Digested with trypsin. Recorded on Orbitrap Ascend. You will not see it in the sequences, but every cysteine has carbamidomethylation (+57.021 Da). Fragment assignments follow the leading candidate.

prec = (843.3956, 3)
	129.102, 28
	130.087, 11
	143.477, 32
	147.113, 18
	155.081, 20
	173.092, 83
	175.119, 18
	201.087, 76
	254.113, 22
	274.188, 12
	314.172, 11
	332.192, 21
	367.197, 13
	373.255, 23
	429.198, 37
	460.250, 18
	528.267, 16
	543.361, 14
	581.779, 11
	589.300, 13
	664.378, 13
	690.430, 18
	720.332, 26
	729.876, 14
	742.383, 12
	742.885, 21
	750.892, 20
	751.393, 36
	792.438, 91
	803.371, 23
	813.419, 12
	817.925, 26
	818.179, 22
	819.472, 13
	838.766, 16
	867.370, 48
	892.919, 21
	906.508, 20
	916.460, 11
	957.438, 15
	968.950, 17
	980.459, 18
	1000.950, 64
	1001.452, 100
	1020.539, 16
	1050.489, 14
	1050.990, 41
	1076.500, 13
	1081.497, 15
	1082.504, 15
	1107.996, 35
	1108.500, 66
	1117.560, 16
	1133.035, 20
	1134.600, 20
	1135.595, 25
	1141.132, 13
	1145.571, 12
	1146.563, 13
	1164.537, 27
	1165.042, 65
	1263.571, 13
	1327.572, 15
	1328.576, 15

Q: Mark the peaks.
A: 147.11 [y1 +K] | 332.19 [y3 +GQ] | 460.25 [y4 +Q] | 589.30 [y5 +E] | 720.33 [y6 +M] | 867.37 [y7 +M[Oxidation]] | 980.46 [y8 +I] | 1081.50 [y9 +T] | 1327.57 [y11 +DM] | 892.92 [y15^2+] | 957.44 [y16^2+ +E] | 1000.95 [y17^2+ +S] | 1050.49 [y18^2+ +V] | 1108.00 [y19^2+ +D] | 1164.54 [y20^2+ +L] | 201.09 [b2 +AE] | 314.17 [b3 +L] | 429.20 [b4 +D] | 528.27 [b5 +V] | 129.10 [y1-18] | 130.09 [y1-17] | 803.37 [y7-64] | 916.46 [y8-64] | 1263.57 [y11-64] | 968.95 [y17-64^2+] | 173.09 [a2] | 1001.45 [y17^2+ 13C] | 1082.50 [y9 13C] | 1108.50 [y19^2+ 13C] | 1165.04 [y20^2+ 13C] | 1328.58 [y11 13C]

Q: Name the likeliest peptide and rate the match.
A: AELDVSESELKDMTIM[Oxidation]MEQGQK, probability 85%; AELDVSESELKDMTIMM[Oxidation]EQGQK, probability 5%
Positional isomers that this scan does not fully resolve.

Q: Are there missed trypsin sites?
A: Number missed: 1, directly after K11.

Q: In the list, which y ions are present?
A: y1, y3, y4, y5, y6, y7, y8, y9, y11, y15, y16, y17, y18, y19 and y20.